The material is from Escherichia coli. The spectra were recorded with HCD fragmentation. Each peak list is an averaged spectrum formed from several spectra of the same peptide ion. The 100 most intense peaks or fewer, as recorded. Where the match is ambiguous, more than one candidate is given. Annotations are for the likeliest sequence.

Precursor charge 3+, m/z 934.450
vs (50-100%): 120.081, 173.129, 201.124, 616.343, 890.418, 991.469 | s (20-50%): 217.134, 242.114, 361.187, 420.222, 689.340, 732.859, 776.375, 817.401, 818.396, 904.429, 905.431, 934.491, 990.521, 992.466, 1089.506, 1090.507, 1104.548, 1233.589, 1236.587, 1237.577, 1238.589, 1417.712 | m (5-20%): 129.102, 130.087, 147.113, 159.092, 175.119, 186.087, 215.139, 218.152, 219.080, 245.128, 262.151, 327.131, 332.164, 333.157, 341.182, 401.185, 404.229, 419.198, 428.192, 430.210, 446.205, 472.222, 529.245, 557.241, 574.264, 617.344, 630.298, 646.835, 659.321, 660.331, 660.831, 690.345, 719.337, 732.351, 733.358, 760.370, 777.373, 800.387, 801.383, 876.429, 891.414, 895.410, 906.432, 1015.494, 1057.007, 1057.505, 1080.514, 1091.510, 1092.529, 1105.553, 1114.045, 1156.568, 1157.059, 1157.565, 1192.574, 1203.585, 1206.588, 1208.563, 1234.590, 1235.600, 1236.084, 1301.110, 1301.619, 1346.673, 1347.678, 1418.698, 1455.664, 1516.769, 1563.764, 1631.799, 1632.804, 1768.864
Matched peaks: 175.119 [y1 +R], 262.151 [y2 +S], 420.222 [y4 +GT], 616.343 [y6 +PV], 890.418 [y8 +NC(+57.02)], 991.469 [y9 +T], 1104.548 [y10 +L], 1233.589 [y11 +E], 1346.673 [y12 +L], 1417.712 [y13 +A], 1516.769 [y14 +V], 1631.799 [y15 +D], 1768.864 [y16 +H], 1057.007 [y19^2 +SAW], 1092.529 [y20^2 +A], 1156.568 [y22^2 +GA], 1235.600 [y24^2 +SA], 1301.110 [y25^2 +M], 905.431 [y26^3 +L], 201.124 [b2 +SL], 332.164 [b3 +M], 419.198 [b4 +S], 689.340 [b8], 776.375 [b9 +S], 1455.664 [b15], 245.128 [y2-NH3], 876.429 [y16-NH3^2], 401.185 [b4-H2O], 472.222 [b5-H2O], 529.245 [b6-H2O], 719.337 [b15-H2O^2], 173.129 [a2], 215.139 [int. LT], 219.080 [int. MS], 159.092 [imm W], 617.344 [y6 iso1], 690.345 [b8 iso1], 777.373 [b9 iso1], 891.414 [y8 iso1], 992.466 [y9 iso1], 1057.505 [y19^2 iso1], 1105.553 [y10 iso1], 1157.059 [y22^2 iso1], 1157.565 [y22^2 iso2], 1234.590 [y11 iso1], 1236.084 [y24^2 iso1], 1236.587 [y24^2 iso2], 1301.619 [y25^2 iso1], 1347.678 [y12 iso1], 1418.698 [y13 iso1], 1632.804 [y15 iso1]
Proposed sequence: SLMSAGAASAWHDVALELTNC(+57.02)PVGTSR (confidence 0.99)
PTMs: carbamidomethylation on C21 | Formula: C118H189N35O40S2 | Cleavages seen: 21 of 26 | From protein: Protein FimG (fimG, P08190) | Location: 57-83 | Protein's organism: Escherichia coli | Residues the ladder does not order: G6-A7, A10-W11, N20-C21, P22-V23, G24-T25